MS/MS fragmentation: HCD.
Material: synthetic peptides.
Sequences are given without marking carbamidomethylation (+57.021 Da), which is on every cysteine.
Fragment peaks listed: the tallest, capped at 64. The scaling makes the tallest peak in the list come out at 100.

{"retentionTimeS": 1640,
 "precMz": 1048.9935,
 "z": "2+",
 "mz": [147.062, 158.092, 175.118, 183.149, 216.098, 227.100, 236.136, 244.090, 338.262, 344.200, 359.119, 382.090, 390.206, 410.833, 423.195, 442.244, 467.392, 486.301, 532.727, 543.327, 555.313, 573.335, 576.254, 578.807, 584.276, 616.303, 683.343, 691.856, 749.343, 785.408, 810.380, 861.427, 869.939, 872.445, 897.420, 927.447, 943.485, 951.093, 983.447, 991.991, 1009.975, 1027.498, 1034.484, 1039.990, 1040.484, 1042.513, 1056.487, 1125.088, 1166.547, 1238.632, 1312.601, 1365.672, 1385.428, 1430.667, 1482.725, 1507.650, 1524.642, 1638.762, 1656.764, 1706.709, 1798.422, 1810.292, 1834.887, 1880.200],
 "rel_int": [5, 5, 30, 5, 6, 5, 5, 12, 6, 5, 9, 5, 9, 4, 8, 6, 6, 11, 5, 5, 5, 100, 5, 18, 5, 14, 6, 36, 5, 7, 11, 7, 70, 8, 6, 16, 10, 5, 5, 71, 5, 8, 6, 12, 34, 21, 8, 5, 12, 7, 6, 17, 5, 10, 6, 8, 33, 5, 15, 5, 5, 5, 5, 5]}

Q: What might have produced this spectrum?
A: NEDGLGEPEGRASPDSPLTR (99%)

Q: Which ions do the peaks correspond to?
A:
- 175.12: y1
- 486.30: y4
- 573.34: y5
- 785.41: y7
- 872.45: y8
- 943.49: y9
- 578.81: y11++
- 691.86: y13++
- 869.94: y17++
- 927.45: y18++
- 244.09: b2
- 359.12: b3
- 1524.64: b15
- 158.09: y1-NH3
- 1365.67: y13-NH3
- 683.34: y13-NH3++
- 861.43: y17-NH3++
- 983.45: y19-NH3++
- 1507.65: b15-NH3
- 216.10: a2
- 1039.99: parent-H2O++
- 1040.48: parent-NH3++
- 227.10: int EP

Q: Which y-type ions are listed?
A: y1, y4, y5, y7, y8, y9, y11, y13, y17 and y18.

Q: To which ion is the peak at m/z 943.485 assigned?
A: The peak at m/z 943.485 is the ion y9, which here means the last 9 residues (ASPDSPLTR), charge 1+.